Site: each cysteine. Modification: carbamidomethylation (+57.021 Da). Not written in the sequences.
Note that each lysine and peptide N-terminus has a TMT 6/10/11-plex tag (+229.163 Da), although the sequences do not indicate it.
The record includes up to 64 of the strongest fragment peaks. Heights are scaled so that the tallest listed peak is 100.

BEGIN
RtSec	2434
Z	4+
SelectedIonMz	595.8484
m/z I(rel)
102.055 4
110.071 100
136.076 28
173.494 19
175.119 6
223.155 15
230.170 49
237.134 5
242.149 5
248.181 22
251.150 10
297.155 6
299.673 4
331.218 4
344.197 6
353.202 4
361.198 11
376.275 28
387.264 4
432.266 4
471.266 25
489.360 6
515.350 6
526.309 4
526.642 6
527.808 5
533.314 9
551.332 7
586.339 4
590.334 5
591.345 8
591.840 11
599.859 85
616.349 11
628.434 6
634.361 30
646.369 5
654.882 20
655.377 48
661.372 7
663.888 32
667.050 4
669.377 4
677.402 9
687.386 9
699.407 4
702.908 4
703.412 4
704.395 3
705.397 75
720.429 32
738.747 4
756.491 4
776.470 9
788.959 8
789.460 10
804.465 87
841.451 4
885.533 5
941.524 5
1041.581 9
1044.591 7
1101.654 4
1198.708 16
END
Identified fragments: {"110.071": "H immonium", "804.465": "b6", "599.859": "y8^2", "705.397": "b5", "230.170": "tag ion", "655.377": "y9-NH3^2", "663.888": "y9^2", "720.429": "y10^2", "634.361": "b4", "376.275": "y1", "471.266": "b7^2", "654.882": "y9-H2O^2", "1198.708": "y8", "223.155": "int HI-CO", "591.840": "b9^2", "616.349": "b4-H2O", "789.460": "y11^2 13C", "251.150": "int HI", "677.402": "a5", "776.470": "a6", "533.314": "b3", "687.386": "b5-H2O", "788.959": "y11^2", "591.345": "prec-H2O^4", "551.332": "y7^2", "526.642": "y11^3 13C", "515.350": "y2-NH3", "628.434": "y3-NH3", "297.155": "int QPA", "242.149": "int IQ", "941.524": "b7", "527.808": "b8^2", "237.134": "int VH", "885.533": "y5-NH3", "526.309": "y11^3", "756.491": "y4-NH3", "387.264": "y4^2", "331.218": "b1", "102.055": "E immonium", "432.266": "b2", "1101.654": "y7"}
Best hit: TTTTAVHIQPAQEQIRK
Estimated probability: 99%
Chemical formula: C98[13C]8H180N28[15N]2O31 | Calculated monoisotopic mass: 2379.3640 Da | Matched intensity: 83% | Cleavages seen: 12 of 16 | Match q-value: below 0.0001 | Measured neutral mass: 2379.364 Da

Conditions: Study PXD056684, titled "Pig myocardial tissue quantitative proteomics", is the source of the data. Sampled organism(s): Sus scrofa domesticus. Recorded for this sample: strain: Large White; material: myocardial tissue. The digesting enzyme was trypsin. Acquisition details: instrument Orbitrap Fusion, fragmentation HCD.